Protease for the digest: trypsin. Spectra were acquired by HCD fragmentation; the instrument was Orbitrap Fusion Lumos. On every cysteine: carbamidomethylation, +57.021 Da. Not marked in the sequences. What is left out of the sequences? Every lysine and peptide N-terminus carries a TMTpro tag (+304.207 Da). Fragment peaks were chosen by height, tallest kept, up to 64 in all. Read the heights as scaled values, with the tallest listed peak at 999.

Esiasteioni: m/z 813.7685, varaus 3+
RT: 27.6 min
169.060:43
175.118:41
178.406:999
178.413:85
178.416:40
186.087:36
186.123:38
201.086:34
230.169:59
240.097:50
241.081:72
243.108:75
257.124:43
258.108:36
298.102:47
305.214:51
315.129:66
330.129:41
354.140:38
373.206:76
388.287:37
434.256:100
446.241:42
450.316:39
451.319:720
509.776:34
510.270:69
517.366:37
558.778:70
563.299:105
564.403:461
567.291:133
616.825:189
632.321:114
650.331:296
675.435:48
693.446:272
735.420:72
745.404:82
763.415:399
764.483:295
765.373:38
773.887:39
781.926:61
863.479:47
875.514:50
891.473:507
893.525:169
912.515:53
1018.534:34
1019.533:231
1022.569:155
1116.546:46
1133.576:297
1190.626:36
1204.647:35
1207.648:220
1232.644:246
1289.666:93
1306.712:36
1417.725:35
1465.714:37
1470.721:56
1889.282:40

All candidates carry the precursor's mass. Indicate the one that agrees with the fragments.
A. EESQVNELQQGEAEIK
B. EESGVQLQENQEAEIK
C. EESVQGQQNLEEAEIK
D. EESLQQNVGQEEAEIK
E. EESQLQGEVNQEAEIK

EESLQQNVGQEEAEIK, choice D. Matches (b and y ions) = 9 for A, 8 for B, 11 for C, 18 for D and 10 for E.

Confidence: almost certain
Interpreted peaks: internal GQ at 186.087, internal EA at 201.086, internal QE-H2O at 240.097, internal QN at 243.108, internal QQ at 257.124, internal QE at 258.108, tag ion at 305.214, internal GQE at 315.129, internal EEA at 330.129, b1+ at 434.256, y1+ at 451.319, b2+ at 563.299, y2+ at 564.403, b3-H2O+ at 632.321, b3+ at 650.331, y3-H2O+ at 675.435, y3+ at 693.446, a4+ at 735.420, b4-H2O+ at 745.404, b4+ at 763.415, y4+ at 764.483, a5+ at 863.479, y5-H2O+ at 875.514, b5+ at 891.473, y5+ at 893.525, b6+ at 1019.533, y6+ at 1022.569, b7-NH3+ at 1116.546, b7+ at 1133.576, y8-NH3+ at 1190.626, a8+ at 1204.647, y8+ at 1207.648, b8+ at 1232.644, b9+ at 1289.666, y9+ at 1306.712, b10+ at 1417.725